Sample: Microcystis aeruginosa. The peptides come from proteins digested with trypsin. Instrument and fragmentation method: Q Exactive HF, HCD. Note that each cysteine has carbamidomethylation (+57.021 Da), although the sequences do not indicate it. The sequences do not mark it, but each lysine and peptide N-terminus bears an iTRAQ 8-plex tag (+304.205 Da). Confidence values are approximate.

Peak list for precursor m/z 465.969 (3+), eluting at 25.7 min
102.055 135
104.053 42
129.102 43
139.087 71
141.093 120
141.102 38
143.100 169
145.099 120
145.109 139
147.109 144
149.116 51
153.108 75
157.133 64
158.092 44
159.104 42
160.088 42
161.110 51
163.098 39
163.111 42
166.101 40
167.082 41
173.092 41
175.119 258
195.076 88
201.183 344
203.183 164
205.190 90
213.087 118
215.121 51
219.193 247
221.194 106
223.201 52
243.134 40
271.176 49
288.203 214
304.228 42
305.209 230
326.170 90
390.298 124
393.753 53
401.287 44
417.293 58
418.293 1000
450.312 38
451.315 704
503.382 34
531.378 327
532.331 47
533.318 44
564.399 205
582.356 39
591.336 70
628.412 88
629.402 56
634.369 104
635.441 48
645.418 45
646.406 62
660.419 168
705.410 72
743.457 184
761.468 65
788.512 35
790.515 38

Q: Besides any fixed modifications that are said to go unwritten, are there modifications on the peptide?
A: No reportable modification.

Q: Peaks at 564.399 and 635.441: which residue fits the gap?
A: They sit 71.042 apart, and that matches alanine (A) (residue mass 71.037).

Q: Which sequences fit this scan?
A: IIETAIK
ID confidence: 0.99

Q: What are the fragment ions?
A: 418.29 = b1, 451.32 = y1, 531.38 = b2, 305.21 = intact tag, 564.40 = y2, 743.46 = b4-H2O, 660.42 = b3, 102.06 = E immonium, 390.30 = a1, 761.47 = b4, 635.44 = y3, 503.38 = a2